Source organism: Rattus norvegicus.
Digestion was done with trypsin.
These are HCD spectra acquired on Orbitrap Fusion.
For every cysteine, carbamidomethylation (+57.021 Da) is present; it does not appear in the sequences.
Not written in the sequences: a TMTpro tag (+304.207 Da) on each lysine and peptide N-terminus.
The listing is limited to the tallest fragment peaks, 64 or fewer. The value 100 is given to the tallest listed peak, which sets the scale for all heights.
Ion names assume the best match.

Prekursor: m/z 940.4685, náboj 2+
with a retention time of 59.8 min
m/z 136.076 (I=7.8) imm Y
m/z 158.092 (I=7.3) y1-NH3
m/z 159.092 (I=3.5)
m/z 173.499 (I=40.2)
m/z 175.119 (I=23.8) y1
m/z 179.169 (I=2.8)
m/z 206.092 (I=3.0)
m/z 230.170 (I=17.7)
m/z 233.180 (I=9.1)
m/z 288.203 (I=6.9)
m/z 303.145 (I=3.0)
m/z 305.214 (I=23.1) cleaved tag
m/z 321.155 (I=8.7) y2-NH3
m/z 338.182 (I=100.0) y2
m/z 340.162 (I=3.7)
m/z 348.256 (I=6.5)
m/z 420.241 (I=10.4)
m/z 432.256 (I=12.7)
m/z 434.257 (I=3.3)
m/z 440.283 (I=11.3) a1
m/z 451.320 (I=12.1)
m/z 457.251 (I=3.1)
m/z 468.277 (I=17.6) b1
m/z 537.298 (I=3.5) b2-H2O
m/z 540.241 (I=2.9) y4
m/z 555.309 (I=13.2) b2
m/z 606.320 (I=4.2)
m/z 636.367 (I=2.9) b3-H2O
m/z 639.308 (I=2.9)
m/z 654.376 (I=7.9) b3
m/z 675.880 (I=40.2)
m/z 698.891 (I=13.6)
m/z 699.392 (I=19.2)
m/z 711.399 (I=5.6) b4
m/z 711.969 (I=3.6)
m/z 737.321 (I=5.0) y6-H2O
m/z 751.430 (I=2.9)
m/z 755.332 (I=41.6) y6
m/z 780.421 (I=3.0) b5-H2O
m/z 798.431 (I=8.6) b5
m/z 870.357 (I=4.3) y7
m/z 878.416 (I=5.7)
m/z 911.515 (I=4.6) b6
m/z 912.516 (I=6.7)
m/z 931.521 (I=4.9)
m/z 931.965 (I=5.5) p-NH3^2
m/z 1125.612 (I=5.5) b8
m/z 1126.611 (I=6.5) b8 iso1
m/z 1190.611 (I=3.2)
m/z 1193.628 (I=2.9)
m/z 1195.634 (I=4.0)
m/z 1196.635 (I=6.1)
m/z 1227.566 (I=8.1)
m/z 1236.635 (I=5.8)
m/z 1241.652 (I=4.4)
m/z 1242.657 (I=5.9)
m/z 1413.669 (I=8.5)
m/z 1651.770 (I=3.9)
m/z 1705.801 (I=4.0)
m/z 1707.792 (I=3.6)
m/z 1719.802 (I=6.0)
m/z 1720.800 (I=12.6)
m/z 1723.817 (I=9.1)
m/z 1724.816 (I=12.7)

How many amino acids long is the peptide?
Residues: 14.

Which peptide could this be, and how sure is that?
YSVGSLVDSQSDYR [almost certain, 99%]